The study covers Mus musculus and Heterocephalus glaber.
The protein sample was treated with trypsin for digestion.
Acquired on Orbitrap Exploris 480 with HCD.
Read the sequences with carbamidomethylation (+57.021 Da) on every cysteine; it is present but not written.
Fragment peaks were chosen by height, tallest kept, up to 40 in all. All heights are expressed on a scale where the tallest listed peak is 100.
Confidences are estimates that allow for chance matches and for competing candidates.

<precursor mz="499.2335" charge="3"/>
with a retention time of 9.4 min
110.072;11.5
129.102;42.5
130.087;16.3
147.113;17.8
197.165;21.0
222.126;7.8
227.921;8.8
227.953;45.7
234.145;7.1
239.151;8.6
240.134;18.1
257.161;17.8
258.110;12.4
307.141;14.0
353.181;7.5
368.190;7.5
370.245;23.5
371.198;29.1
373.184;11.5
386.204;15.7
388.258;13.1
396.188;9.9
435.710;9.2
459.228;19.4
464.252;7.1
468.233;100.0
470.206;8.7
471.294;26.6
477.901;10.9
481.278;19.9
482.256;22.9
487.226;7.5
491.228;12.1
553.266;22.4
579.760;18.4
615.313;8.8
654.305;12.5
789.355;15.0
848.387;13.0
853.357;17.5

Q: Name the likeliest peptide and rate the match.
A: M[Oxidation]DKSAVGHEYQSK 0.99

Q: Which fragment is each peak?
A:
- y1-H2O, 129.102
- y10 2+, 553.266
- y1, 147.113
- y1-NH3, 130.087
- y7, 848.387
- y5, 654.305
- H immonium, 110.072
- parent-CH4SO 3+, 477.901
- y6 2+, 396.188
- y2, 234.145